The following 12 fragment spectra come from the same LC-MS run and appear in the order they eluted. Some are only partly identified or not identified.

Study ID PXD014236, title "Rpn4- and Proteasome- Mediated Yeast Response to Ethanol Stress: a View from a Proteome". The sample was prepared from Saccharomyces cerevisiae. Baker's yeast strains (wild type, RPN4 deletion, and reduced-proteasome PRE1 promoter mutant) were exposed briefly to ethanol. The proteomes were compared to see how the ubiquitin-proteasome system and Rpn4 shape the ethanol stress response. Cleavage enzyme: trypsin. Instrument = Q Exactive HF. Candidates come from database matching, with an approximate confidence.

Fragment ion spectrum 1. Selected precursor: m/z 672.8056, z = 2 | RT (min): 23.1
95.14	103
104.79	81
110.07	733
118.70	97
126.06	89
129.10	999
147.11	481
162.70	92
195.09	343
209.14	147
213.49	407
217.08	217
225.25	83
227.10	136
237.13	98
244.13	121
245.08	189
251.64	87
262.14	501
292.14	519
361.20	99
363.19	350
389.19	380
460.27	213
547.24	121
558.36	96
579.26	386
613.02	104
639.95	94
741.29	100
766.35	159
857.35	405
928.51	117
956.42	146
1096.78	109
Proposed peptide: PPGHVYDSETDK (confidence 99%)
Calculated mass: 1343.5994 Da
Explained intensity: 74%
Measured neutral mass: 1343.597 Da
Ion assignments: y1-H2O+ (129.10); immonium H (110.07); int. PGH (292.14); y2+ (262.14); y1+ (147.11); y7+ (857.35); y5+ (579.26); b4+ (389.19); y3+ (363.19); int. GH (195.09); int. SE (217.08); b7+ (766.35); int. HV-CO (209.14); y8+ (956.42); y9++ (547.24); y2-H2O+ (244.13); a4+ (361.20); int. HV (237.13)

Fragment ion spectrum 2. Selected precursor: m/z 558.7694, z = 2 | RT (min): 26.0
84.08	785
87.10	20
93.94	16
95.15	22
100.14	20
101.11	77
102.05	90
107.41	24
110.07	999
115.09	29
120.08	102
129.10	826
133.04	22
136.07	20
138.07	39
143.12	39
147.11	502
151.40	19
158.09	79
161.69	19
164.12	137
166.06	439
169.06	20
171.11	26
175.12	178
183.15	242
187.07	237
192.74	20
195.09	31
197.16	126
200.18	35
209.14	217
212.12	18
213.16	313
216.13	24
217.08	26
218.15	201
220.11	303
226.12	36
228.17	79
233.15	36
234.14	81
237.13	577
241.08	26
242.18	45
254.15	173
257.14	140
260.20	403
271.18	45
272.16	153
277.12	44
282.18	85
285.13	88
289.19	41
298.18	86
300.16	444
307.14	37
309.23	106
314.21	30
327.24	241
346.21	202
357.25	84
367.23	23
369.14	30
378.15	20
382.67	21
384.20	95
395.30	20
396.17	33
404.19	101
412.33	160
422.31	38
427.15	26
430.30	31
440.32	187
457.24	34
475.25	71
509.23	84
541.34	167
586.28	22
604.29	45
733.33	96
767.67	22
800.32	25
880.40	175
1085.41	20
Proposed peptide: VHFEEEGAAK (confidence 99%)
Calculated mass: 1115.5247 Da
Explained intensity: 49%
Measured neutral mass: 1115.524 Da
Ion assignments: immonium H (110.07); y1-H2O+ (129.10); immonium K-NH3 (84.08); b2+ (237.13); y1+ (147.11); a2+ (209.14); y4+ (346.21); y2+ (218.15); y8+ (880.40); y3-NH3+ (272.16); immonium F (120.08); y7+ (733.33); b3+ (384.20); immonium E (102.05); y9++ (509.23); immonium K (101.11); y5+ (475.25); y3-H2O+ (271.18); y6+ (604.29); y3+ (289.19); y5-H2O+ (457.24); y6-H2O+ (586.28)

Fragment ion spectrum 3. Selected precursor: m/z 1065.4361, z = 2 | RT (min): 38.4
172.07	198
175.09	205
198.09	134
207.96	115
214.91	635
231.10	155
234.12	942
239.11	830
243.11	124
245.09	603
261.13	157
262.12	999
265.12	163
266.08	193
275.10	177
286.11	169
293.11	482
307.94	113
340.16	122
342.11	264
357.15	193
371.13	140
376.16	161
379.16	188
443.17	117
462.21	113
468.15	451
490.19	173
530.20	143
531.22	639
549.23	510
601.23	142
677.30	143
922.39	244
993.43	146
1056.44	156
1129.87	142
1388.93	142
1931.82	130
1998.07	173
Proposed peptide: NFNGNAEDSSTAGNTTHTEY (confidence 90%)
Calculated mass: 2128.8570 Da
Explained intensity: 63%
Measured neutral mass: 2128.858 Da
Ion assignments: b2+ (262.12); a2+ (234.12); int. TH (239.11); y4-H2O+ (531.22); b2-NH3+ (245.09); y4+ (549.23); y2-H2O+ (293.11); y8+ (922.39); int. NG (172.07); int. NGNA (357.15); int. NGN (286.11); b3+ (376.16); p-H2O++ (1056.44); int. TE (231.10); y9+ (993.43); b5-NH3+ (530.20); b6-NH3+ (601.23); int. GNA (243.11); int. TTH (340.16)

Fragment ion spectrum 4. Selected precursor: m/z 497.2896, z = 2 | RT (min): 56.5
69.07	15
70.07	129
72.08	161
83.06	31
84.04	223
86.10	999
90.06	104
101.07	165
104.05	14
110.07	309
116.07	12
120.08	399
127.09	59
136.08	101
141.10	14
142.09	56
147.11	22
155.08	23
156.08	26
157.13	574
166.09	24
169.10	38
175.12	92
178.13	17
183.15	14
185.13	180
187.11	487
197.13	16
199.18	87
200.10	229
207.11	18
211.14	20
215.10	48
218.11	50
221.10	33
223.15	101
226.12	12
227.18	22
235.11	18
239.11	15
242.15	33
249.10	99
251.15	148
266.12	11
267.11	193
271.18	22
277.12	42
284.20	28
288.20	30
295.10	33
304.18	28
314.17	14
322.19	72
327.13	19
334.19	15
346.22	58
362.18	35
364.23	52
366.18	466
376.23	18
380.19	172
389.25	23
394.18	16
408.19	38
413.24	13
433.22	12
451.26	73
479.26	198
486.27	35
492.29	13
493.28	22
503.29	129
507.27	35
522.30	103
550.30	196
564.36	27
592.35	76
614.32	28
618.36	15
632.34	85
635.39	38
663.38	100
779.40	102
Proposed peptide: ALVEHIIQA (confidence 75%)
Measured neutral mass: 992.565 Da
Ion assignments: immonium L/I (86.10); a2+ (157.13); int. VEH (366.18); immonium H (110.07); y2-H2O+ (200.10); immonium E-H2O (84.04); int. LVEH (479.26); b5+ (550.30); b2+ (185.13); int. EHI (380.19); immonium Q (101.07); immonium V (72.08); y1+ (90.06); a5+ (522.30); b6+ (663.38); int. HII (364.23); y2+ (218.11); a6+ (635.39); int. EHI-H2O (362.18); b3+ (284.20); int. EHII (493.28); y3-NH3+ (314.17); b4+ (413.24); int. HIIQ (492.29)

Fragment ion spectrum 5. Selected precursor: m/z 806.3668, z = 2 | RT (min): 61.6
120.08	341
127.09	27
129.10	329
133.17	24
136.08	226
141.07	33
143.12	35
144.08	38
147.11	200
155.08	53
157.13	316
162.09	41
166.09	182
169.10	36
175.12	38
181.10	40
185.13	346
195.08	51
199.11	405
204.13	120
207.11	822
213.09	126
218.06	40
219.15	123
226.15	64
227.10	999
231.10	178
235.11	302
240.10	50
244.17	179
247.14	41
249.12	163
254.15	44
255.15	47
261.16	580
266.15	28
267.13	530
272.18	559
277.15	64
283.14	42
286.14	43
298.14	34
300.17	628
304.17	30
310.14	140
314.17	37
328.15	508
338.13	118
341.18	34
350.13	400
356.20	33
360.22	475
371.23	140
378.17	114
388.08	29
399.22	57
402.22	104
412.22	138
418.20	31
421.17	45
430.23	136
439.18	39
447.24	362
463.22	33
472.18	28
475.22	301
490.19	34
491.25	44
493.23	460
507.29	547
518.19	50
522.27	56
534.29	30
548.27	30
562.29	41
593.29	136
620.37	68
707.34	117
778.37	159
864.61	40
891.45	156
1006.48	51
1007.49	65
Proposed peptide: SFDANADLANYEGPK (confidence 99%)
Calculated mass: 1610.7213 Da
Explained intensity: 28%
Measured neutral mass: 1610.719 Da
Ion assignments: a2+ (207.11); b3+ (350.13); immonium F (120.08); y1-H2O+ (129.10); b2+ (235.11); immonium Y (136.08); y1+ (147.11); y2+ (244.17); y7+ (778.37); y8+ (891.45); y4-H2O+ (412.22); y4+ (430.23); y5+ (593.29); y6+ (707.34); y2-H2O+ (226.15); y9+ (1006.48); b5-NH3+ (518.19); b4+ (421.17)

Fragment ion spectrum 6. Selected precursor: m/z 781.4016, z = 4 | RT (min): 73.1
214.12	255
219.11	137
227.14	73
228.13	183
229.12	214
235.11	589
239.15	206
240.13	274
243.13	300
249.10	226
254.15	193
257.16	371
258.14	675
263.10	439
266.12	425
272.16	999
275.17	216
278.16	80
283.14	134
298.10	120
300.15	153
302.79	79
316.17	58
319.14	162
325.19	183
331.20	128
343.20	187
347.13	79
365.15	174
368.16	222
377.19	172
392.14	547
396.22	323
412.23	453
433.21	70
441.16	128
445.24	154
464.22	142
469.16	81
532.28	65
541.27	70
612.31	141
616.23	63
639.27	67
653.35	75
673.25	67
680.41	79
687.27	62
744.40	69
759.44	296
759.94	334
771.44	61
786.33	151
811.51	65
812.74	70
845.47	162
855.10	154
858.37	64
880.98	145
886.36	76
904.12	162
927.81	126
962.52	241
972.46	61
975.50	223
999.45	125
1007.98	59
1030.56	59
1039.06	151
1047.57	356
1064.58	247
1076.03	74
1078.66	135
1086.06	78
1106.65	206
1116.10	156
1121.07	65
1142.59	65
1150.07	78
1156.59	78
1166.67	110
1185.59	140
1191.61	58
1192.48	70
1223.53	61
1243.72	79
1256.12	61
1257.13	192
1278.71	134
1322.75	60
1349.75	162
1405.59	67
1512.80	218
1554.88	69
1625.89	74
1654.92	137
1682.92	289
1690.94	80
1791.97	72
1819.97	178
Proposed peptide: SIAAAFGNC(+57.02)HGLYAGDIALRPEILAEHQK (confidence 90%)
Calculated mass: 3121.5767 Da
Explained intensity: 39%
Measured neutral mass: 3121.577 Da
Ion assignments: b3+ (272.16); y2-NH3+ (258.14); y3+ (412.23); y2-H2O+ (257.16); y19++ (1047.57); y13++ isotope (759.94); b5-H2O+ (396.22); y13++ (759.44); int. AAA (214.12); y9+ (1064.58); y17++ (962.52); y2+ (275.17); b3-H2O+ (254.15); b4+ (343.20); b4-H2O+ (325.19); int. FGN (319.14); y15++ (845.47); y20++ (1116.10); int. DIA (300.15); y19-NH3++ (1039.06); y16++ (880.98); y5+ (612.31); int. GNC(+57.02)H (469.16); int. PEILAE (653.35); y4+ (541.27); y20+++ (744.40)

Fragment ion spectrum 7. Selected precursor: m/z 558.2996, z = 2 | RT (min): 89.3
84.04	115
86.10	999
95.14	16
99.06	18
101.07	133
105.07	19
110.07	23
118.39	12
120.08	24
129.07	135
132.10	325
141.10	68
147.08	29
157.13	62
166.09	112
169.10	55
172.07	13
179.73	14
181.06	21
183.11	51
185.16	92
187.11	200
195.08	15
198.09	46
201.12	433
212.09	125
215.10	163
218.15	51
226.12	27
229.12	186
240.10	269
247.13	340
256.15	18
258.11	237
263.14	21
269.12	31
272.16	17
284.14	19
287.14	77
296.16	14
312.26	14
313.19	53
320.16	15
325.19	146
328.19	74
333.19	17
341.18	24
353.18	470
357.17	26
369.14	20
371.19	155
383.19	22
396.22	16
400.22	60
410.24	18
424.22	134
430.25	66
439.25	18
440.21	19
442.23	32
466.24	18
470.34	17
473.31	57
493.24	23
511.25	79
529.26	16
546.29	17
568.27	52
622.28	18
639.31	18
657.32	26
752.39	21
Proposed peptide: EQLASQLVDL (confidence 99%)
Calculated mass: 1114.5870 Da
Explained intensity: 66%
Measured neutral mass: 1114.585 Da
Ion assignments: immonium L/I (86.10); b3-H2O+ (353.18); y2+ (247.13); y1+ (132.10); b2-H2O+ (240.10); b2+ (258.11); int. VD-CO (187.11); y2-H2O+ (229.12); int. VD (215.10); b3+ (371.19); b4-H2O+ (424.22); immonium Q (101.07); immonium E-H2O (84.04); b5-H2O+ (511.25); int. ASQ (287.14); y3-H2O+ (328.19); int. QLAS (400.22); int. QLA (313.19); b4+ (442.23); int. ASQ-H2O (269.12); b6+ (657.32); b7-H2O+ (752.39); b6-H2O+ (639.31); int. LAS (272.16); b5+ (529.26)

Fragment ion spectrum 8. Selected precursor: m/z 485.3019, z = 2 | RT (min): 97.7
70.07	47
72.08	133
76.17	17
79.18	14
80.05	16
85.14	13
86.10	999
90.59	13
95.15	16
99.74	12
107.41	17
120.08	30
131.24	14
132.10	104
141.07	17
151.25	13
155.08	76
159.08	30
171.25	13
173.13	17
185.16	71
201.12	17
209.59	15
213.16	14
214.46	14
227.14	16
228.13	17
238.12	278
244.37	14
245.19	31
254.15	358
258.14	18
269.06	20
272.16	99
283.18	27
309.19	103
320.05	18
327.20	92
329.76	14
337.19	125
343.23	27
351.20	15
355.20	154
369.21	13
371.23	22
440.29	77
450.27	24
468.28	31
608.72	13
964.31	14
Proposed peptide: ASLVPGTVLI (confidence 99%)
Calculated mass: 968.5906 Da
Explained intensity: 70%
Measured neutral mass: 968.589 Da
Ion assignments: immonium L/I (86.10); b3-H2O+ (254.15); int. VPGT (355.20); immonium V (72.08); y1+ (132.10); b3+ (272.16); a5+ (440.29); int. PG (155.08); int. LV-CO (185.16); immonium P (70.07); b5+ (468.28); y2+ (245.19); b2+ (159.08); a4+ (343.23); b5-H2O+ (450.27); b4+ (371.23); int. GTV (258.14); int. SL-CO (173.13); int. SL (201.12); b2-H2O+ (141.07); int. LV (213.16)

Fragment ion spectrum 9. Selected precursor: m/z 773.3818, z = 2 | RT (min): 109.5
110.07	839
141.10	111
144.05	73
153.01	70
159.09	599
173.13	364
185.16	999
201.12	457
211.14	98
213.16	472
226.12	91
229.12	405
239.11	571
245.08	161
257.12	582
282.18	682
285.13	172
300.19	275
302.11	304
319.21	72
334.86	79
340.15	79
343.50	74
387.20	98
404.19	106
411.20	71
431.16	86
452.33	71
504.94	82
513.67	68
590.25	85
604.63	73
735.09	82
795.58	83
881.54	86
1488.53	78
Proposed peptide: VLSLWDEIDAFHT (confidence 85%)
Calculated mass: 1544.7511 Da
Explained intensity: 83%
Measured neutral mass: 1544.749 Da
Ion assignments: a2+ (185.16); immonium H (110.07); b3-H2O+ (282.18); immonium W (159.09); y2+ (257.12); y2-H2O+ (239.11); b2+ (213.16); int. LS (201.12); int. ID (229.12); int. LS-CO (173.13); int. WD (302.11); b3+ (300.19); int. FH (285.13); int. DE (245.08); y3+ (404.19); int. SLW (387.20); int. WDE (431.16); y5+ (590.25)

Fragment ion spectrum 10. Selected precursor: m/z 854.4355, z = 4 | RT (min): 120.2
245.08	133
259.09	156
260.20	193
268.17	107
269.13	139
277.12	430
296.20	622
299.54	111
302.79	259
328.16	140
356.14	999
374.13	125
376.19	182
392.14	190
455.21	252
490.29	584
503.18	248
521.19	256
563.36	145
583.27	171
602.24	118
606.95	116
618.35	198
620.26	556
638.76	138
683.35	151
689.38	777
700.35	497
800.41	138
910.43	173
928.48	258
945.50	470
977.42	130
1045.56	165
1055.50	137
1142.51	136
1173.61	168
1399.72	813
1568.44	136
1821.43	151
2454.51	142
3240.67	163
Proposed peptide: EDFEVVEEFTPVVLATPIPEEVQQAQTEIK (confidence 90%)
Calculated mass: 3413.7130 Da
Explained intensity: 72%
Measured neutral mass: 3413.713 Da
Ion assignments: int. PEE (356.14); y6+ (689.38); int. PVV (296.20); y4+ (490.29); b5+ (620.26); y12++ (700.35); y8+ (945.50); int. FE (277.12); y8-NH3+ (928.48); b4+ (521.19); int. PEEV (455.21); b4-H2O+ (503.18); y5+ (618.35); y2+ (260.20); b3+ (392.14); int. FEV (376.19); int. PEEVQ (583.27); y10+ (1173.61); int. EE (259.09); int. QQA (328.16); y7-NH3+ (800.41); b2+ (245.08); b8+ (977.42); b3-H2O+ (374.13); b5-H2O+ (602.24)

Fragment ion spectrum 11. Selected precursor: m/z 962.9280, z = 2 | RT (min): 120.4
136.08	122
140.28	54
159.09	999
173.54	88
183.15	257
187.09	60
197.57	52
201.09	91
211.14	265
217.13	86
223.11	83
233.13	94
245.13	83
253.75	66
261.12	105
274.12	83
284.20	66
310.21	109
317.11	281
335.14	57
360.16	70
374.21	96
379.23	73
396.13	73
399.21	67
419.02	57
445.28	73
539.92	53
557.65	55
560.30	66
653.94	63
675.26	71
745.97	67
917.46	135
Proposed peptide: YPIVSIEDPFAEDDWE (confidence 65%)
Measured neutral mass: 1923.841 Da
Ion assignments: immonium W (159.09); b8+ (917.46); immonium Y (136.08); int. PIV (310.21); b2+ (261.12); b3+ (374.21); a2+ (233.13); int. PFAEDD (675.26); b5+ (560.30)

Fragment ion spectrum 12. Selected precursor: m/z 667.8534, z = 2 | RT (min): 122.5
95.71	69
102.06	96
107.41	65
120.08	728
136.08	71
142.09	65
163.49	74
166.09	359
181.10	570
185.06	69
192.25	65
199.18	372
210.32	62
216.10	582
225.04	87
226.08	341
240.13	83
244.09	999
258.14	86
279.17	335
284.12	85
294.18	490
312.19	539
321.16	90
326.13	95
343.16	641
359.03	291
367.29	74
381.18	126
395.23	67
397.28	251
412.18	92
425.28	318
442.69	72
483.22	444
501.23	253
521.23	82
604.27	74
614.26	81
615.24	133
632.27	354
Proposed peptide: NEVSAMPTLLLF (confidence 99%)
Calculated mass: 1333.6952 Da
Explained intensity: 72%
Measured neutral mass: 1333.692 Da
Ion assignments: b2+ (244.09); immonium F (120.08); b3+ (343.16); a2+ (216.10); int. PTL (312.19); int. PTL-H2O (294.18); b5-H2O+ (483.22); y1+ (166.09); b6+ (632.27); b2-H2O+ (226.08); y2+ (279.17); int. PTLL (425.28); b5+ (501.23); b6-NH3+ (615.24); immonium E (102.06); b3-NH3+ (326.13); b4-H2O+ (412.18); int. VSA (258.14); int. VSA-H2O (240.13); b6-H2O+ (614.26); a6+ (604.27)